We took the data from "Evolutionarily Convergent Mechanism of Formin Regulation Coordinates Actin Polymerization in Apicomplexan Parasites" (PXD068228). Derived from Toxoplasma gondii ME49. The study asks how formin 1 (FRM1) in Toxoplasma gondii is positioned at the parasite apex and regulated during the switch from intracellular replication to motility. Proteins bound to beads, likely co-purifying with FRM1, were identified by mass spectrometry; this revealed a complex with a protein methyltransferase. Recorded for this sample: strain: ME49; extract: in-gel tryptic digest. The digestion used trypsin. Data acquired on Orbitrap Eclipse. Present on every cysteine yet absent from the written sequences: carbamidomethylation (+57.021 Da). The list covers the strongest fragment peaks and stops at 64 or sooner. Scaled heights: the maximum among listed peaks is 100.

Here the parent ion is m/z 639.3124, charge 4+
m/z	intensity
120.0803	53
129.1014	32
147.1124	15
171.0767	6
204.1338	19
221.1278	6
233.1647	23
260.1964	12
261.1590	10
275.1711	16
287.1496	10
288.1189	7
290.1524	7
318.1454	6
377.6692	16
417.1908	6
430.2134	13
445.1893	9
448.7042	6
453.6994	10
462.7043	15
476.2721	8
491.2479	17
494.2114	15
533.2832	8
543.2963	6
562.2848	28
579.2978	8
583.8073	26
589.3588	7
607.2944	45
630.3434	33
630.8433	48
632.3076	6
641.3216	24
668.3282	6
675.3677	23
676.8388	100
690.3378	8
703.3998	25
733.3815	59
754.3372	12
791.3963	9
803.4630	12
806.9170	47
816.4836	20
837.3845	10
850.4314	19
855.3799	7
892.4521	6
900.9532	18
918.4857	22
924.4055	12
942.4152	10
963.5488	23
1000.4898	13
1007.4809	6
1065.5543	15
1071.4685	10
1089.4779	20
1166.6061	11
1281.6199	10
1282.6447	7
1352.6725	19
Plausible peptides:
  KSM[+15.9949]MIM[+15.9949]TSFIADTFDKIASEAGK 60%
  KSMM[+15.9949]IM[+15.9949]TSFIADTFDKIASEAGK 35%
Localization is not certain.
Source protein: Histone H2B (TGME49_305160, A0A125YHE2)
Species: Toxoplasma gondii
Neutral mass: 2553.220 Da
Fragment annotation for the leading candidate:
* 147.1124 = y(1)
* 204.1338 = y(2)
* 275.1711 = y(3)
* 491.2479 = y(5)
* 562.2848 = y(6)
* 675.3677 = y(7)
* 803.4630 = y(8)
* 918.4857 = y(9)
* 1065.5543 = y(10)
* 533.2832 = y(10) 2+
* 1166.6061 = y(11)
* 583.8073 = y(11) 2+
* 1281.6199 = y(12)
* 641.3216 = y(12) 2+
* 1352.6725 = y(13)
* 676.8388 = y(13) 2+
* 733.3815 = y(14) 2+
* 806.9170 = y(15) 2+
* 850.4314 = y(16) 2+
* 900.9532 = y(17) 2+
* 494.2114 = b(4)
* 607.2944 = b(5)
* 754.3372 = b(6)
* 377.6692 = b(6) 2+
* 855.3799 = b(7)
* 942.4152 = b(8)
* 1089.4779 = b(9)
* 129.1014 = y(1)-H2O
* 632.3076 = y(12)-H2O 2+
* 668.3282 = y(13)-NH3 2+
* 892.4521 = y(17)-NH3 2+
* 430.2134 = b(4)-CH4SO
* 543.2963 = b(5)-CH4SO
* 924.4055 = b(8)-H2O
* 462.7043 = b(8)-H2O 2+
* 1071.4685 = b(9)-H2O
* 579.2978 = a(5)
* 233.1647 = FI-CO internal
* 261.1590 = FI internal
* 288.1189 = ADT internal
* 120.0803 = imm F